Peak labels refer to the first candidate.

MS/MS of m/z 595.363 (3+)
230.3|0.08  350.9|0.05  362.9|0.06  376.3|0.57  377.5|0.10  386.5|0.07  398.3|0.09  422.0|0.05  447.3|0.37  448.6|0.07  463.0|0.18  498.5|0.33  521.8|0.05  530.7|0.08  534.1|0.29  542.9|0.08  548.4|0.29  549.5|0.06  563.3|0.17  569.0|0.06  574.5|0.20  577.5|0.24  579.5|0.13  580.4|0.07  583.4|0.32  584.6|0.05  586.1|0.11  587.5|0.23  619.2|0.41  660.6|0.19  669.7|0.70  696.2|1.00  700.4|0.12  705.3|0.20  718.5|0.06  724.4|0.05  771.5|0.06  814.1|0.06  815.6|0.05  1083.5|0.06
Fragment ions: y1 376.3, y2 447.3, y3 548.4, y4 718.5, b5 724.4, b7^2 463.0, b8^2 498.5, b9^2 534.1, b10^2 619.2, b11^2 669.7, b12^2 705.3, y4-H2O 700.4, y5-H2O 771.5, y6-H2O^2 422.0, y8-H2O^2 521.8, b11-H2O^2 660.6, b2 or b6^2 398.3, y3 iso1 549.5
Candidates, best first:
#1 [+229.1629]-APQVVAEAAK[+42.0106]TAK[+229.1629] (prob. 0.99)
PTMs: a TMT 6/10/11-plex tag on the N-terminus, acetylation on K10 and a TMT 6/10/11-plex tag on K13 | Elemental formula: C74[13C]8H140N18[15N]2O23 | Matched intensity: 55% | Cleavages seen: 7 of 12 | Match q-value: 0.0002 | Taxon: Homo sapiens

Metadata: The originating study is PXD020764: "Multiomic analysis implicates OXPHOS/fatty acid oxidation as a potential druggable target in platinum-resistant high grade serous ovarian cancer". Biological source: Homo sapiens. The sample: material: cells; health: high grade serous ovarian cancer; extract: acetyl-lysine peptide enrichment (acetylome); multiplexed conditions: cell line pairs (platinum-sensitive and resistant), carboplatin 8 h, 24 h or vehicle, plus bridge channel. The digesting enzyme was trypsin. Data were collected with CID fragmentation on Orbitrap Fusion. Fragment tolerance: 0.5 m/z.